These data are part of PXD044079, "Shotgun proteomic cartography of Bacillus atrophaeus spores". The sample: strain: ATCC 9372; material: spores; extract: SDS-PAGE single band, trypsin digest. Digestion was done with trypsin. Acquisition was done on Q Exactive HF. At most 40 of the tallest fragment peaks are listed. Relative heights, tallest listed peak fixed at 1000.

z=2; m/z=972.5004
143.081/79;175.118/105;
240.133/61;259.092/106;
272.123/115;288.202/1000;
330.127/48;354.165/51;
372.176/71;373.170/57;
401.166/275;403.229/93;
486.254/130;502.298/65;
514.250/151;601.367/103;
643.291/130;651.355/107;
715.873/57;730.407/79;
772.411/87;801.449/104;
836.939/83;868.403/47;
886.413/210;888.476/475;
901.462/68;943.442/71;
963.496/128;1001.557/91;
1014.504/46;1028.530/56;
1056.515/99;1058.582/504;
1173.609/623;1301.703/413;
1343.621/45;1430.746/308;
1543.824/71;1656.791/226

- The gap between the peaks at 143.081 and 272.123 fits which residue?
  The interval measures 129.042 and matches glutamate (E), residue mass 129.043.

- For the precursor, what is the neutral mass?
  From (m/z − 1.00728) × 2 we get 1942.986 Da.

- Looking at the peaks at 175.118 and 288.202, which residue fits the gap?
  That is a gap of 113.084, so it matches leucine or isoleucine (L/I) (residue mass 113.084).

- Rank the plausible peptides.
  AAEELEKDGISAEVVDLR - 0.99

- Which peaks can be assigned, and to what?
  288.202 (y2), 1173.609 (y11), 1058.582 (y10), 888.476 (y8), 1301.703 (y12), 1430.746 (y13), 401.166 (b4), 1656.791 (b16), 886.413 (b8), 514.250 (b5), 486.254 (a5), 643.291 (b6), 963.496 (precursor-18(2+)), 272.123 (b3), 651.355 (y12(2+)), 259.092 (int. EE), 175.118 (y1), 801.449 (y7), 601.367 (y5), 1056.515 (b10), 403.229 (y3), 1001.557 (y9), 772.411 (y14(2+)), 836.939 (y15(2+)), 143.081 (b2), 730.407 (y6), 1543.824 (y14), 372.176 (int. EEL), 943.442 (b9), 901.462 (y16(2+)), 502.298 (y4), 373.170 (a4), 715.873 (y13(2+)), 1028.530 (a10), 354.165 (int. EEL-18), 330.127 (int. AEE), 868.403 (b8-18), 1343.621 (b13)

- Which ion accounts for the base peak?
  Identity of m/z 288.202: y2 - the last 2 residues (LR), charge 1+.

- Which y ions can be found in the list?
  y1, y2, y3, y4, y5, y6, y7, y8, y9, y10, y11, y12, y13, y14, y15 and y16.